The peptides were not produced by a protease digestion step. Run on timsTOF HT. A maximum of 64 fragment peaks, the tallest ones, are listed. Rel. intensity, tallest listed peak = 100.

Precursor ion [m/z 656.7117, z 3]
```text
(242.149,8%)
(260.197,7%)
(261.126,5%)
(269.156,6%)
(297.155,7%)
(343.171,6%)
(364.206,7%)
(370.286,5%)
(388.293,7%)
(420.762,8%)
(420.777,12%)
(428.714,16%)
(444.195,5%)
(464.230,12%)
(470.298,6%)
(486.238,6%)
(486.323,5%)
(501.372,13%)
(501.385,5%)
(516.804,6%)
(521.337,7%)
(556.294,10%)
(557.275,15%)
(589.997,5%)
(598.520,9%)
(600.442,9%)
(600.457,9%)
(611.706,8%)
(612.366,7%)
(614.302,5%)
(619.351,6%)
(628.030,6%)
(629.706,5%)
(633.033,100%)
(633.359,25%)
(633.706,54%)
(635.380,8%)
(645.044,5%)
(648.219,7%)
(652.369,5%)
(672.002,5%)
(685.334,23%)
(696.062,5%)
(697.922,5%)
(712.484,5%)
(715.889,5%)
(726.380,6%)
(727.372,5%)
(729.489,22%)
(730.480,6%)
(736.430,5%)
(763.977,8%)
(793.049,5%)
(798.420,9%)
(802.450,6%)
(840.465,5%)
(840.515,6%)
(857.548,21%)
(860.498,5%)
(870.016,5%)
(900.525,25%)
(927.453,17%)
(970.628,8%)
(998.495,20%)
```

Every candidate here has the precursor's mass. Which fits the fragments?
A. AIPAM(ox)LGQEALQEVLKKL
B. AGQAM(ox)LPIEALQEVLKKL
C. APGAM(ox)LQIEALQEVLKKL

C
The b and y ion matches total 11 for A, 12 for B and 16 for C.

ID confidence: 98%
Explained peaks: y17(3+) = 633.033, y16(2+) = 900.525, b7 = 685.334, y6 = 729.489, y7 = 857.548, b10 = 998.495, b9 = 927.453, b6 = 557.275, y4 = 501.372, b8 = 798.420, y5 = 600.442, y8 = 970.628, precursor-CH4SO(3+) = 635.380, y7-NH3(2+) = 420.762, y9(2+) = 521.337, y2 = 260.197, b4 = 297.155, y3 = 388.293, PGAM(ox)L internal = 486.238, y7-NH3 = 840.515, EVLK internal = 470.298, b5 = 444.195, y12-NH3(2+) = 697.922